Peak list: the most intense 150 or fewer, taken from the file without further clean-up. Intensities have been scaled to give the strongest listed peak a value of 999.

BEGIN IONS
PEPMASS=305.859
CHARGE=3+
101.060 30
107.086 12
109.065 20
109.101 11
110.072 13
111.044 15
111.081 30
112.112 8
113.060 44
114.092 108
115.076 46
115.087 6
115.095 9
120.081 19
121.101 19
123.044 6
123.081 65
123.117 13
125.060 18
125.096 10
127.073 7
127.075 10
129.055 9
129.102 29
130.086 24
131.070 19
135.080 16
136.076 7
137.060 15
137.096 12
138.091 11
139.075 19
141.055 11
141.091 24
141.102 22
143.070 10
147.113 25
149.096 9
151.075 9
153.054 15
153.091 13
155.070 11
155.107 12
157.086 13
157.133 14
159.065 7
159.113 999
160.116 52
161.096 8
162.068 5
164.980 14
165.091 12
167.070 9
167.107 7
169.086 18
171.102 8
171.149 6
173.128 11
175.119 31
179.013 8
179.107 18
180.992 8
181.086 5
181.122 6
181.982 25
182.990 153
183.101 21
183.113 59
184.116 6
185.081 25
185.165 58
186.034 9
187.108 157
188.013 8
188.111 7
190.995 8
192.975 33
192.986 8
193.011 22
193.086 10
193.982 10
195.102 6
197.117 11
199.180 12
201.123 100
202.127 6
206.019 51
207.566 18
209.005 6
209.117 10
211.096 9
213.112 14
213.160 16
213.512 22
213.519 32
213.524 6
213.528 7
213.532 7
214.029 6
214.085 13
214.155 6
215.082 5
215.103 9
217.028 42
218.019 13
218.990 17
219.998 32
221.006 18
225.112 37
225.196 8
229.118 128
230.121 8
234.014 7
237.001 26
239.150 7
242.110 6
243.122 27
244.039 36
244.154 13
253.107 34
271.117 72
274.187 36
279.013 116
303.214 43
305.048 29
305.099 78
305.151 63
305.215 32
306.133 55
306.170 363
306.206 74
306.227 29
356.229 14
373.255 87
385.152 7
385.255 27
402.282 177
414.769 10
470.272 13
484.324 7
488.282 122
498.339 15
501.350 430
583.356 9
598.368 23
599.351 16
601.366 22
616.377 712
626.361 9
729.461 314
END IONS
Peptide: SVLDVVRK
Certainty: high
Not ruled out: n/a
Modifications: none; Chemical formula: C40H74N12O12; Theoretical neutral mass: 914.5549 Da; Bonds covered: 7 of 7; Order taken from the database: none
Explained peaks: {"129.102": "y1-H2O", "130.086": "y1-NH3", "147.113": "y1", "159.113": "a2", "160.116": "a2 iso1", "185.165": "internal-VL-CO", "187.108": "b2", "188.111": "b2 iso1", "201.123": "internal-LD-CO", "202.127": "internal-LD-CO iso1", "213.160": "internal-VL", "215.103": "internal-DV", "229.118": "internal-LD", "230.121": "internal-LD iso1", "303.214": "y2", "356.229": "y6-H2O++", "385.255": "y3-NH3", "402.282": "y3", "414.769": "y7++", "470.272": "internal-DVVR", "484.324": "y4-NH3", "501.350": "y4", "598.368": "y5-H2O", "599.351": "y5-NH3", "616.377": "y5", "729.461": "y6"}

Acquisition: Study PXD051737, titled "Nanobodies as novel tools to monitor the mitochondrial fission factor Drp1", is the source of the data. Origin (species): Homo sapiens. The sample: strain: U2OS; material: cell lysate pull-down (bound fraction); extract: nanotrap immunoprecipitation. Digestion protease: trypsin. Spectra from Q Exactive HF. The peak lists were processed by MaxQuant, which moves fragments of known charge to their 1+ m/z.